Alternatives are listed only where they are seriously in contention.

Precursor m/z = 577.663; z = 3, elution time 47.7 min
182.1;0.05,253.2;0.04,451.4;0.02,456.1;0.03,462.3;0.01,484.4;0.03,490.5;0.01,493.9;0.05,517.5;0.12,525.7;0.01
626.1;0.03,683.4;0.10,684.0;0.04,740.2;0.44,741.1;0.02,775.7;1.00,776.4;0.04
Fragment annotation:
* 182.1 = y1
* 253.2 = y2
* 626.1 = b6^2+
* 683.4 = b7^2+
* 740.2 = b8^2+
* 775.7 = b9^2+
Proposed peptide: [iTRAQ8plex]-K[iTRAQ8plex]LEAAEDIAY [99%]
Mods: an iTRAQ 8-plex tag on the N-terminus and an iTRAQ 8-plex tag on K1
Molecular formula: C64[13C]14H127N17[15N]2O24
Monoisotopic mass: 1729.9712 Da
Matched intensity: 81%
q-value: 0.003
Observed mass: 1729.967 Da
Residues the ladder does not order: K1-E6

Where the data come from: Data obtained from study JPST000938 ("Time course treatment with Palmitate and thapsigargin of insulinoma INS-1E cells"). This sample is of Rattus rattus origin. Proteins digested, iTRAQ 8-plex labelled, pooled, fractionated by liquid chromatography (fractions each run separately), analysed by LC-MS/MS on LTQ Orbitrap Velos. Sample details: material: INS-1E insulinoma cells; strain: INS-1E. enzyme=trypsin. Spectra were recorded on LTQ Orbitrap Velos using CID fragmentation. MS2 resolution: low (0.5 m/z tolerance).